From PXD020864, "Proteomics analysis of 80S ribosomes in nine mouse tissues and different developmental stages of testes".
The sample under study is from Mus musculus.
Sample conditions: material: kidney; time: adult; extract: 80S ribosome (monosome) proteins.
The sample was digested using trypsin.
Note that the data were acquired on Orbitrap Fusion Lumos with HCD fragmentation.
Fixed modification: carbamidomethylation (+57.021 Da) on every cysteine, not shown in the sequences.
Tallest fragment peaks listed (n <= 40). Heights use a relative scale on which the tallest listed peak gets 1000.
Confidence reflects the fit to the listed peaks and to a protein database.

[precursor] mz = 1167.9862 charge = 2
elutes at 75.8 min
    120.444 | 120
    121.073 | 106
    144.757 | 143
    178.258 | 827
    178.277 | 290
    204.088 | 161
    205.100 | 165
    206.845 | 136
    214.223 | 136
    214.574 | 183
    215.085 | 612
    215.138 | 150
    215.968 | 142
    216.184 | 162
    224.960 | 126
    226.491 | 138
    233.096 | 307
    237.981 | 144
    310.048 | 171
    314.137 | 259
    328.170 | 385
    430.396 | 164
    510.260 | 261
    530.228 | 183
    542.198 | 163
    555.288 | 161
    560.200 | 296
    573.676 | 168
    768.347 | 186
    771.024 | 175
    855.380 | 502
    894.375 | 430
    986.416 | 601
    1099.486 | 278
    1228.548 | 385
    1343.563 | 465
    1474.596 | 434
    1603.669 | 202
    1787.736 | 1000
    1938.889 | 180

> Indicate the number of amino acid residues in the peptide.
Residue count: 20.

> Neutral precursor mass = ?
2333.958 Da, where the mass equals 2 times (m/z − 1.00728).

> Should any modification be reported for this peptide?
No, nothing to report.

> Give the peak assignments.
y4 (510.26); y6 +EE (768.35); y7 +S (855.38); y8 +M (986.42); y9 +L (1099.49); y10 +E (1228.55); y11 +D (1343.56); y12 +M (1474.60); y13 +E (1603.67); y15 +PS (1787.74); y15 2+ (894.38); b2 +MT (233.10); b2-H2O (215.09); b3-H2O (328.17); b5-H2O (530.23); a2 (205.10); internal TL (215.14); internal PSE (314.14); internal PSEMD (560.20)

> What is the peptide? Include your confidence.
MTLSDPSEMDELMSEEAYEK
Estimated probability: 99%

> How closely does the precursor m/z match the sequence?
The error is -0.5 ppm, given a calculated m/z of 1167.9867.

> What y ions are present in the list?
y4, y6, y7, y8, y9, y10, y11, y12, y13 and y15.